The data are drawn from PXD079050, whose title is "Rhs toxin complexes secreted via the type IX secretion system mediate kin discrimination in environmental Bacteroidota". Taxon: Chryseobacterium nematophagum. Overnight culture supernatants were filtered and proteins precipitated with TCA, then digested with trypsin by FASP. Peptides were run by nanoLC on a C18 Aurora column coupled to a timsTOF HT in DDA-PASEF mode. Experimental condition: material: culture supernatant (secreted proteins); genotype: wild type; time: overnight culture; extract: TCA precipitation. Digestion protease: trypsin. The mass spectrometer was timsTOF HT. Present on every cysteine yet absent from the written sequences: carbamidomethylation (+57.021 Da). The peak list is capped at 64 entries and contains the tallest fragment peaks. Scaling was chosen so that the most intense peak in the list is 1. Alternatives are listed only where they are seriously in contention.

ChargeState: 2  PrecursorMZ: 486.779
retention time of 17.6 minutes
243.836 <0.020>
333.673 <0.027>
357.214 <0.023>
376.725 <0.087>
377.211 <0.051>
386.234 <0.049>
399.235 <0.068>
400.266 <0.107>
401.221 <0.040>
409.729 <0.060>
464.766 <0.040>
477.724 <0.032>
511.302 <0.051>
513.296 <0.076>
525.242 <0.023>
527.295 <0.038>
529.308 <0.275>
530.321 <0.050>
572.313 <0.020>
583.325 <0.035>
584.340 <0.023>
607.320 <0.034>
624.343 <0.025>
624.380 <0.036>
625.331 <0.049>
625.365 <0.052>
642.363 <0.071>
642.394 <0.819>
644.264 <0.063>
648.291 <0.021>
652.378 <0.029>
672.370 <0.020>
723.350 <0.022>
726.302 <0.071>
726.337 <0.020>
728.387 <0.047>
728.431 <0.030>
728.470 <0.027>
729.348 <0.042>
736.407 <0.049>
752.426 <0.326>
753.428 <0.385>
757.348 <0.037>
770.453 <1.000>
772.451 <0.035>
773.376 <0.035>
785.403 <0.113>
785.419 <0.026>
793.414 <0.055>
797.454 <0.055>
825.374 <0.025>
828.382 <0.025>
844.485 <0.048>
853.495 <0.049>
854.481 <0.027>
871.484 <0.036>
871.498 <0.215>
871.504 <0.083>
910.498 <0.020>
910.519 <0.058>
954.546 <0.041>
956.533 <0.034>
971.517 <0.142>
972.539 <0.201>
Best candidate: TTQLERPK, probability 0.99
Chemical formula: C41H73N13O14; Intensity explained: 59%; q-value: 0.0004; Measured neutral mass: 971.543 Da; Stretches of unproven order: R6-K8
Peak assignments: y6 770.453, y5 642.394, y6-NH3 753.428, y4 529.308, y7 871.498, prec 972.539, y3 400.266, y6-H2O 2+ 376.725, internal LER 399.235, y5-NH3 625.365, y4-H2O 511.302, y7-H2O 853.495, internal QLER 527.295, y5-H2O 624.380, y7-NH3 854.481